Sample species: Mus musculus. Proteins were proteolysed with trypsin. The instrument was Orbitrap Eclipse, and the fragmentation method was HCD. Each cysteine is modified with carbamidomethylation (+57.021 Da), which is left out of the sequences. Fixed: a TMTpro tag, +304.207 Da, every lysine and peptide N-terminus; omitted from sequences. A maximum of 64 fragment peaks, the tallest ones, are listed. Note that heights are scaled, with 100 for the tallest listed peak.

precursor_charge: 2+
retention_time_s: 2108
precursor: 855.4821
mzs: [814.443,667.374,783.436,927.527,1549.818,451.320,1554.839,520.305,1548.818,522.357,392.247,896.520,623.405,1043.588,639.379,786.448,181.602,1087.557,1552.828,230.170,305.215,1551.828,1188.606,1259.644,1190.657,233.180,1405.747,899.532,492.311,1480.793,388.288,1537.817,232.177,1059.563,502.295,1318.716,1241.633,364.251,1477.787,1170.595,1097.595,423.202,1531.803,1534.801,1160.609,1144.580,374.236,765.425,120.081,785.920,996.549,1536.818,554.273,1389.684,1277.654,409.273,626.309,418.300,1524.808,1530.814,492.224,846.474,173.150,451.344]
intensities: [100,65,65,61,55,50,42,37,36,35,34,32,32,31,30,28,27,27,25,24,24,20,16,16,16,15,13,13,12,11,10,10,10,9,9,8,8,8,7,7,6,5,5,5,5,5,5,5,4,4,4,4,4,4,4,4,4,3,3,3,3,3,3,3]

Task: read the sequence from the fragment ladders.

From precursor m/z 855.4821 and charge 2+, the neutral mass comes to 1708.950 Da.

y fragments, read from the C-terminus, starting with one water and one proton (19.018):
y1 451.320: +432.302 = K(+304.21)
y2 522.357: +71.037 = A
y3 623.405: +101.048 = T
y4 783.436: +160.031 = C(+57.02)
y5 896.520: +113.084 = L/I
y6 1043.588: +147.068 = F
y7 1190.657: +147.069 = F
y8 1318.716: +128.059 = Q
From the final y ion to the whole peptide (MH+): 391.24 = S with the terminal +304.21

b ions read from the N-terminal end; the starting point is a proton (1.007):
b1 392.247: +391.240 = S with the terminal +304.21
b2 520.305: +128.058 = Q
b3 667.374: +147.069 = F
b4 814.443: +147.069 = F
b5 927.527: +113.084 = L/I
b6 1087.557: +160.030 = C(+57.02)
b7 1188.606: +101.049 = T
b8 1259.644: +71.038 = A
From the last b ion to the whole peptide (MH+ - H2O): 432.30 = K(+304.21)

With a calculated mass of 1708.947 Da, SQFFICTAK is the matched peptide. The steps do not tell L from I, so the letters chosen there are not shown by the ladders.

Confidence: confident
Labelled peaks: {"814.443": "b4+", "667.374": "b3+", "783.436": "y4+", "927.527": "b5+", "451.320": "y1+", "520.305": "b2+", "522.357": "y2+", "392.247": "b1+", "896.520": "y5+", "623.405": "y3+", "1043.588": "y6+", "639.379": "a3+", "786.448": "a4+", "1087.557": "b6+", "305.215": "intact tag", "1188.606": "b7+", "1259.644": "b8+", "1190.657": "y7+", "899.532": "a5+", "492.311": "a2+", "1059.563": "a6+", "502.295": "b2-H2O+", "1318.716": "y8+", "1241.633": "b8-H2O+", "364.251": "a1+", "1170.595": "b7-H2O+", "423.202": "QFF internal", "1160.609": "a7+", "765.425": "y4-H2O+", "120.081": "imm F", "846.474": "precursor-H2O++"}